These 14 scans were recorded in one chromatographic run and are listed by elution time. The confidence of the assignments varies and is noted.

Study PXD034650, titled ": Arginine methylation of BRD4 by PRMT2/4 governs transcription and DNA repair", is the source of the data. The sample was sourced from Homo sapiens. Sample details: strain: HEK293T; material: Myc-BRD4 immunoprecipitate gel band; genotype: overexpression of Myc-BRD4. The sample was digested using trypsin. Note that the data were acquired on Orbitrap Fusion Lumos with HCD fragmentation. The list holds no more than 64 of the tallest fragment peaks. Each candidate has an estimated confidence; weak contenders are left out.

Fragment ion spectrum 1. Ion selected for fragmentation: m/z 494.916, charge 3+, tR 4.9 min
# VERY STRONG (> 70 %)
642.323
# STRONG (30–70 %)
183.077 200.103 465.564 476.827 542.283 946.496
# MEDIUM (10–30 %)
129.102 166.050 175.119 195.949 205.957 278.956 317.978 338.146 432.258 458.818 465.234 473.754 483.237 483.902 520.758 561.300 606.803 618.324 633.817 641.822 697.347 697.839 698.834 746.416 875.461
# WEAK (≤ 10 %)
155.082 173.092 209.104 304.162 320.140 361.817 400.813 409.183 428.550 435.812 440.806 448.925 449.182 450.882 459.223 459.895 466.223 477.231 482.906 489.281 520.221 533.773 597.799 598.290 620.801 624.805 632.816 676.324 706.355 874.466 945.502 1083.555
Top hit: AQAEHAEK(+57.02)EKER
Reliability: 35%
Other candidates: AQAEHAEKE(+57.02)KER 25%; AQAEHAEKEK(+57.02)ER 10%
Same sequence; the site is what is uncertain.
Identified fragments (top candidate): 175.119 [y1], 183.077 [b2-NH3], 200.103 [b2], 209.104 [int. HA], 304.162 [y2], 338.146 [int. AEH], 409.183 [int. AEHA], 428.550 [y10+++], 432.258 [y3], 473.754 [y7++], 520.221 [b5-NH3], 533.773 [y8-NH3++], 542.283 [y8++], 561.300 [y4], 597.799 [y9-H2O++], 598.290 [y9-NH3++], 606.803 [y9++], 642.323 [y10++], 697.347 [y11-H2O++], 697.839 [y11-NH3++], 706.355 [y11++], 746.416 [y5], 875.461 [y6], 946.496 [y7], 1083.555 [y8]

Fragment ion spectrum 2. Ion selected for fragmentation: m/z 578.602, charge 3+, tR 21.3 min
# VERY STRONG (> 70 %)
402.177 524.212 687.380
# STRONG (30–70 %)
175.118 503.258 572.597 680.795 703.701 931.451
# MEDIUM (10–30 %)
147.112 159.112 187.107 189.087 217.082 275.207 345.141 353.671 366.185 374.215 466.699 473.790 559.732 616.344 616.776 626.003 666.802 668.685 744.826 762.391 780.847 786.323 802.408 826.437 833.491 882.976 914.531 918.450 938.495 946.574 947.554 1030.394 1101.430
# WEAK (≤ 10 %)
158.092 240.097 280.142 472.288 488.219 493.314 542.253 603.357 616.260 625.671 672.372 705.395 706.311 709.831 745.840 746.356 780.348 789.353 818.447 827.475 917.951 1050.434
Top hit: (+27.99)-MRSREDEDALEQAR
Reliability: 75%
Other candidates: MRS(+27.99)REDEDALEQAR 10%
Same sequence; the site is what is uncertain.
Identified fragments (top candidate): 158.092 [y1-NH3], 175.118 [y1], 280.142 [b4++], 374.215 [y3], 402.177 [b6++], 466.699 [b7++], 503.258 [y4], 524.212 [b8++], 542.253 [b4-NH3], 559.732 [b9++], 572.597 [p-H2O+++], 616.344 [y5], 680.795 [b11++], 687.380 [y6], 709.831 [y12++], 744.826 [b12++], 780.348 [b13++], 780.847 [b13++ isotope], 786.323 [b6-NH3], 802.408 [y7], 931.451 [y8], 1030.394 [b8-NH3], 1101.430 [b9-NH3]

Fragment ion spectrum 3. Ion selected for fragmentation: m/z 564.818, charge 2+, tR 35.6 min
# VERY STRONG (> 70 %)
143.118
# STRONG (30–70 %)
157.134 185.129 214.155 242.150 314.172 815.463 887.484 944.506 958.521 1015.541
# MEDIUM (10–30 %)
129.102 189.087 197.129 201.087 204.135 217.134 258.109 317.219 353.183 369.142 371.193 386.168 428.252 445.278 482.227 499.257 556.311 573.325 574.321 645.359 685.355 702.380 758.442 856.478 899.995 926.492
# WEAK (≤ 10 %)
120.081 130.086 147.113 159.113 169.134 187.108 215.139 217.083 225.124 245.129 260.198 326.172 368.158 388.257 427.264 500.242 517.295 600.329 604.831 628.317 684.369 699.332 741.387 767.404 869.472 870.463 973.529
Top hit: LAELQE(+57.02)QLK
Reliability: 70%
Identified fragments: 129.102 [y1-H2O], 130.086 [y1-NH3], 147.113 [y1], 157.134 [a2], 185.129 [b2], 260.198 [y2], 314.172 [b3], 353.183 [int. ELQ-H2O], 371.193 [int. ELQ], 388.257 [y3], 556.311 [y4-H2O], 574.321 [y4], 684.369 [y5-H2O], 685.355 [y5-NH3], 702.380 [y5], 741.387 [b6], 815.463 [y6], 926.492 [y7-H2O], 944.506 [y7], 1015.541 [y8]

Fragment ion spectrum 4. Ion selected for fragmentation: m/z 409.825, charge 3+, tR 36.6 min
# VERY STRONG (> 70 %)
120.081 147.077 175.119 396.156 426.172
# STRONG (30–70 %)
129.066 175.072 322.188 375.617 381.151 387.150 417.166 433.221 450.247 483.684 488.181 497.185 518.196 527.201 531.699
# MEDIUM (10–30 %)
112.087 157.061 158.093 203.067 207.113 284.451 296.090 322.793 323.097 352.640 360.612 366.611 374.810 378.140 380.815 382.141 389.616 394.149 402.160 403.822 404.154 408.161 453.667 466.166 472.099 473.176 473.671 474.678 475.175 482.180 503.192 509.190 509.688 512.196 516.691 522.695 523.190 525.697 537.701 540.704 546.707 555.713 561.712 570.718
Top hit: SSSDSFEQFR plus a calcium ion in place of two protons (+37.947 Da), site not determined
Reliability: 90%
Identified fragments: 112.087 [Imm-R-NH3], 120.081 [Imm-F], 147.077 [a2], 157.061 [b2-H2O], 158.093 [y1-NH3], 175.072 [b2], 175.119 [y1], 203.067 [int. SD], 322.188 [y2], 322.793 [y7+++], 380.815 [y9+++], 403.822 [p-H2O+++], 404.154 [p-H2O+++ isotope], 417.166 [y6-H2O++], 426.172 [y6++], 433.221 [y3-NH3], 450.247 [y3], 474.678 [y7-H2O++], 475.175 [y7-NH3++], 483.684 [y7++], 518.196 [y8-H2O++], 527.201 [y8++], 561.712 [y9-H2O++], 570.718 [y9++]

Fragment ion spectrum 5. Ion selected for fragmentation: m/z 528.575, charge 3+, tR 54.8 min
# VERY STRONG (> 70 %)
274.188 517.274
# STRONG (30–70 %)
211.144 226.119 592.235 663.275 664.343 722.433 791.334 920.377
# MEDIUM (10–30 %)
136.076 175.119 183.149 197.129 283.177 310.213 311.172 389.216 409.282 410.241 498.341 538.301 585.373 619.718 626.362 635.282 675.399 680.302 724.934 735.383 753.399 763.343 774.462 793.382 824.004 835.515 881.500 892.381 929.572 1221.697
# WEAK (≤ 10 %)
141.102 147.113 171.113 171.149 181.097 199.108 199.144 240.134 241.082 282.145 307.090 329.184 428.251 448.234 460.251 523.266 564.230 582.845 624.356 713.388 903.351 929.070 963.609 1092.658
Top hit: (+27.99)-EYRDAQEFGADVR
Reliability: 75%
Identified fragments: 136.076 [Imm-Y], 175.119 [y1], 274.188 [y2], 389.216 [y3], 460.251 [y4], 517.274 [y5], 592.235 [b4], 635.282 [a5], 663.275 [b5], 664.343 [y6], 763.343 [a6], 791.334 [b6], 793.382 [y7], 892.381 [a7], 903.351 [b7-NH3], 920.377 [b7]

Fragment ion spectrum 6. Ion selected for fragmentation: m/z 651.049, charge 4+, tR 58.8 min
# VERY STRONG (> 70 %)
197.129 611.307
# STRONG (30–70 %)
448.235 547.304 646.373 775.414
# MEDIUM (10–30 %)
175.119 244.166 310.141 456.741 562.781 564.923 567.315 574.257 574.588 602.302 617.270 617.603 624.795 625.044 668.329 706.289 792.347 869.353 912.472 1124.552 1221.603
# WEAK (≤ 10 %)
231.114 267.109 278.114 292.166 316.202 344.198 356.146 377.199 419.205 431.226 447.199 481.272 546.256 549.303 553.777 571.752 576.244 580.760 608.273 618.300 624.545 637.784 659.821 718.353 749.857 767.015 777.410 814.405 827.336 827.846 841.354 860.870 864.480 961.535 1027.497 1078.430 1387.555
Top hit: (+57.02)-LM(+15.99)FSNC(+57.02)YKYNPPDHDVVAMAR
Reliability: 15%
Other candidates: LM(+15.99)FSNC(+57.02)YKYNPPDH(+57.02)DVVAMAR 5%; LM(+15.99)FSNC(+57.02)YKYNPPDHD(+57.02)VVAMAR 5%; LM(+15.99)FSNC(+57.02)YKYNPPD(+57.02)HDVVAMAR 5%
Same sequence; the site is what is uncertain.
Identified fragments (top candidate): 175.119 [y1], 310.141 [int. PPD], 377.199 [y3], 447.199 [int. PPDH], 448.235 [y4], 547.304 [y5], 646.373 [y6]

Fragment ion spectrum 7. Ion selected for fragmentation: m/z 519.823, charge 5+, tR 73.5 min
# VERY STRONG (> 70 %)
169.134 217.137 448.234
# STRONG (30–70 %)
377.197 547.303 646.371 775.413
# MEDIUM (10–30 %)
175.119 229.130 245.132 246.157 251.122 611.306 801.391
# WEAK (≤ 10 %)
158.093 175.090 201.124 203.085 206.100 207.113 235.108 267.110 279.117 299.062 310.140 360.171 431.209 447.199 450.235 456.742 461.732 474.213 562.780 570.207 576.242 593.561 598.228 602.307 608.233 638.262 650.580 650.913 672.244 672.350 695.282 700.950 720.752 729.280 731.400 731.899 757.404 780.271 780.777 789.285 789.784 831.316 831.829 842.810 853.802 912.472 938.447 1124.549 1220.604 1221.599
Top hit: no reliable match

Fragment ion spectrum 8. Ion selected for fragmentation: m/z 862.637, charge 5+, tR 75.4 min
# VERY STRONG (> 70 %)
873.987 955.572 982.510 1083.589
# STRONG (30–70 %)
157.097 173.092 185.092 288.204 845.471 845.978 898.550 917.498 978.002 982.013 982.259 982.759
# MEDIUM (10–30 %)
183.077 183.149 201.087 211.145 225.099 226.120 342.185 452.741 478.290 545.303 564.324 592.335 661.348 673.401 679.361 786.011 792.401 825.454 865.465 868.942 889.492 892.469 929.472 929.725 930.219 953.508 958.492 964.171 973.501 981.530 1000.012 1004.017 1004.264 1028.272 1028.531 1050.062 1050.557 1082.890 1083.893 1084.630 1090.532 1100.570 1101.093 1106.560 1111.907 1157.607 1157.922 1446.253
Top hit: EAPSPLMIHSPQMSQFQSLTHQSPPQQNVQPK(+57.02)KQELR
Reliability: 35%
Identified fragments: 173.092 [a2], 183.077 [b2-H2O], 201.087 [b2], 288.204 [y2], 342.185 [int. PLM], 478.290 [y7++], 545.303 [y4], 673.401 [y5], 679.361 [int. PLMIHS], 825.454 [y13++], 865.465 [y14-NH3++], 873.987 [y14++], 892.469 [y22+++], 917.498 [y15++], 955.572 [y7], 958.492 [b9-H2O], 964.171 [y24+++], 981.530 [y16++], 1050.062 [y17++], 1050.557 [y17++ isotope], 1082.890 [y27+++], 1111.907 [y28+++]

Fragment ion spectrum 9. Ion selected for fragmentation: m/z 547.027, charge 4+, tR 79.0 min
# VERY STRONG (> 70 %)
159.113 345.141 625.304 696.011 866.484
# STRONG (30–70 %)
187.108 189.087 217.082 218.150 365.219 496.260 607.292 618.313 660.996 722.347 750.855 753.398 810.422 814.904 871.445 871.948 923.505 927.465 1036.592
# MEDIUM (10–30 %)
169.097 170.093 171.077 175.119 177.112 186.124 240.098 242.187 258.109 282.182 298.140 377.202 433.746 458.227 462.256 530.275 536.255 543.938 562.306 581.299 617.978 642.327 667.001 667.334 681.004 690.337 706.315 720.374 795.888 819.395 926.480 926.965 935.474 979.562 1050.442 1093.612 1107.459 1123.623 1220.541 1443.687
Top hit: VSEQLK(+57.02)C(+57.02)C(+57.02)SGILKEMFAK
Reliability: 90%
Identified fragments: 159.113 [a2], 169.097 [b2-H2O], 187.108 [b2], 189.087 [int. SE-CO], 217.082 [int. SE], 218.150 [y2], 240.098 [int. EQ-H2O], 242.187 [int. LK], 258.109 [int. EQ], 298.140 [b3-H2O], 345.141 [int. SEQ], 365.219 [y3], 377.202 [y6++], 433.746 [y7++], 458.227 [int. SEQL], 496.260 [y4], 536.255 [int. KEMF], 581.299 [y14+++], 607.292 [y5-H2O], 625.304 [y5], 642.327 [y11++], 667.001 [y16+++], 667.334 [y16+++ isotope], 696.011 [y17+++], 722.347 [y12++], 753.398 [y6], 814.904 [y13++], 866.484 [y7], 871.445 [y14++], 871.948 [y14++ isotope], 926.480 [y15-H2O++], 926.965 [y15-NH3++], 927.465 [y15-NH3++ isotope], 935.474 [y15++], 979.562 [y8], 1036.592 [y9], 1123.623 [y10], 1443.687 [y12]

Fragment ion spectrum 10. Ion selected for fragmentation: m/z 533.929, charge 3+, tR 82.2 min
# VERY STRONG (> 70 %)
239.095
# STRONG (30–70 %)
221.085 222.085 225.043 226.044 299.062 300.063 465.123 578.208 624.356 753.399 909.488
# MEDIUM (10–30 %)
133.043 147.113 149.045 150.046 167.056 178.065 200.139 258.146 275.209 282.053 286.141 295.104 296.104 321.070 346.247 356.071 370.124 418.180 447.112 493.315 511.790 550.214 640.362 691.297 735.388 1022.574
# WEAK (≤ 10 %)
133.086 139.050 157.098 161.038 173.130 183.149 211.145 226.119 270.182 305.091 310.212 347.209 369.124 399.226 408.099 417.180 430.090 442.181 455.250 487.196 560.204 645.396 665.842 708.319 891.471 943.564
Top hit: C(+57.02)C(+57.02)SGILK(+27.99)EMFAKK
Reliability: 90%
Identified fragments: 133.043 [a1], 147.113 [y1], 258.146 [int. SGI], 275.209 [y2], 305.091 [int. C(+57.02)SG], 321.070 [b2], 346.247 [y3], 347.209 [int. FAK], 399.226 [int. LK(+27.99)E], 408.099 [b3], 417.180 [int. K(+27.99)EM], 418.180 [int. C(+57.02)SGI], 447.112 [b4-H2O], 455.250 [y7++], 465.123 [b4], 493.315 [y4], 511.790 [y8++], 550.214 [a5], 578.208 [b5], 624.356 [y5], 640.362 [y11++], 691.297 [b6], 735.388 [y6-H2O], 753.399 [y6], 891.471 [y7-H2O], 909.488 [y7], 1022.574 [y8]

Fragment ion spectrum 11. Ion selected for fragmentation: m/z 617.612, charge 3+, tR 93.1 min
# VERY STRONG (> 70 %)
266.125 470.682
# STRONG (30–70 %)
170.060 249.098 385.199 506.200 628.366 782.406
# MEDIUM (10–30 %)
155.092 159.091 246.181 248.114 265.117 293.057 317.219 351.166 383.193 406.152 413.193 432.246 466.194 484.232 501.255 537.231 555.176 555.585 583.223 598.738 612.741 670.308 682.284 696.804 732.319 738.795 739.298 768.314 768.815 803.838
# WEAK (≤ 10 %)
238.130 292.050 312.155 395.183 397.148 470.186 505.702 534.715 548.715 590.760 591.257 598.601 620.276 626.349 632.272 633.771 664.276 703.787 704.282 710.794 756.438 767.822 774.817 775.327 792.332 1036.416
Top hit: unidentified

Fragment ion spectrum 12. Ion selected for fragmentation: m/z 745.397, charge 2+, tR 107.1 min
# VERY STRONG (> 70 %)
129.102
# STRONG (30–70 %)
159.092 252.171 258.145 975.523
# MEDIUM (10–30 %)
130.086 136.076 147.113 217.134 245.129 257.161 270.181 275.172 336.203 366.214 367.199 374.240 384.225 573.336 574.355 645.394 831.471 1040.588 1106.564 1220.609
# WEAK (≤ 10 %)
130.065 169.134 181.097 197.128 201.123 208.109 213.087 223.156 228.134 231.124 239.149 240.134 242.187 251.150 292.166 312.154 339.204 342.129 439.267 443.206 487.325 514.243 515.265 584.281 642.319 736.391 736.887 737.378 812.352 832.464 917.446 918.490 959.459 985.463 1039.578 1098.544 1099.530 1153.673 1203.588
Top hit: (+27.99)-IKNMGSWASLVQK
Reliability: 85%
Identified fragments: 129.102 [y1-H2O], 130.086 [y1-NH3], 147.113 [y1], 159.092 [Imm-W], 201.123 [int. SL], 228.134 [int. VQ], 242.187 [a2], 252.171 [b2-H2O], 257.161 [y2-H2O], 258.145 [y2-NH3], 270.181 [b2], 275.172 [y2], 366.214 [b3-H2O], 367.199 [b3-NH3], 374.240 [y3], 384.225 [b3], 487.325 [y4], 515.265 [b4], 574.355 [y5], 645.394 [y6], 736.391 [p-H2O++], 736.887 [p-NH3++], 831.471 [y7], 975.523 [y9], 985.463 [b9-H2O], 1098.544 [b10-H2O], 1099.530 [b10-NH3], 1106.564 [y10], 1203.588 [y11-NH3], 1220.609 [y11]

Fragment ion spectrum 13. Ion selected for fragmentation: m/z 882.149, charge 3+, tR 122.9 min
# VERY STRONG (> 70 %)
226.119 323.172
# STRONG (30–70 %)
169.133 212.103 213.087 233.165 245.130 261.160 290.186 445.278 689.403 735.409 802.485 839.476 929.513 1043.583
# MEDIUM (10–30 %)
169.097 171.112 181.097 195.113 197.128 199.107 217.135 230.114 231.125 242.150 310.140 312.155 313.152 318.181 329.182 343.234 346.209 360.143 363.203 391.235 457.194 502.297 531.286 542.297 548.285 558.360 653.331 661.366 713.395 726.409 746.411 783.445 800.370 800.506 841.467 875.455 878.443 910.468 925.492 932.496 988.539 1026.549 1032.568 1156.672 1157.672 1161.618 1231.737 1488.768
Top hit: LFLQK(+57.02)INELPTEETEIMIVQAK
Reliability: 50%
Other candidates: (+57.02)-LFLQKINELPTEETEIMIVQAK 10%
Same sequence; the site is what is uncertain.
Identified fragments (top candidate): 233.165 [a2], 261.160 [b2], 329.182 [y3-NH3], 346.209 [y3], 445.278 [y4], 457.194 [int. PTEE], 502.297 [b4], 542.297 [int. K(+57.02)INE], 558.360 [y5], 689.403 [y6], 800.506 [b6], 802.485 [y7], 1026.549 [b8-NH3], 1032.568 [y9], 1043.583 [b8], 1156.672 [b9], 1157.672 [b9 isotope], 1161.618 [y10], 1488.768 [y13]

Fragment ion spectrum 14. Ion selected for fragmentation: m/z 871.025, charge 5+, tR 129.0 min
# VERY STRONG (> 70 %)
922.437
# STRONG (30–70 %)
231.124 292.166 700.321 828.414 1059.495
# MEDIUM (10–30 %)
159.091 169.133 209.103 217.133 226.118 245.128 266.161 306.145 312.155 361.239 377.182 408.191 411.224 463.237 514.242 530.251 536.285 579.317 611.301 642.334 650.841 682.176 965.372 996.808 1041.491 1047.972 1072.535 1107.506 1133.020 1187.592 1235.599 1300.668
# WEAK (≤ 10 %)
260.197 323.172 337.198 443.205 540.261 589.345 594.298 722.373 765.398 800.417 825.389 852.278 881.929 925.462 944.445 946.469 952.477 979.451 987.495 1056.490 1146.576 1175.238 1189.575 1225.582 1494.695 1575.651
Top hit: KHAAYAWPFYKPVDVEALGLHDYC(+47.98)DIIKHPMDMSTIK
Reliability: 80%
Identified fragments: 159.091 [Imm-W], 209.103 [int. HA], 217.133 [int. PF-CO], 245.128 [int. PF], 260.197 [y2], 266.161 [b2], 292.166 [int. YK], 306.145 [int. AAY], 312.155 [int. PVD], 337.198 [b3], 377.182 [int. AAYA], 408.191 [int. PFY], 411.224 [int. PVDV], 443.205 [int. HAAY], 463.237 [b8++], 530.251 [y9++], 536.285 [int. PFYK], 579.317 [y5], 594.298 [y10++], 611.301 [int. PVDVEA], 642.334 [b6], 650.841 [y11++], 800.417 [a7], 825.389 [y7], 828.414 [b7], 922.437 [y8], 925.462 [b8], 987.495 [b17++], 996.808 [y26+++], 1041.491 [y9-H2O], 1047.972 [y17++], 1059.495 [y9], 1072.535 [b9], 1133.020 [y19++], 1175.238 [y30+++], 1187.592 [y10], 1235.599 [b10], 1300.668 [y11]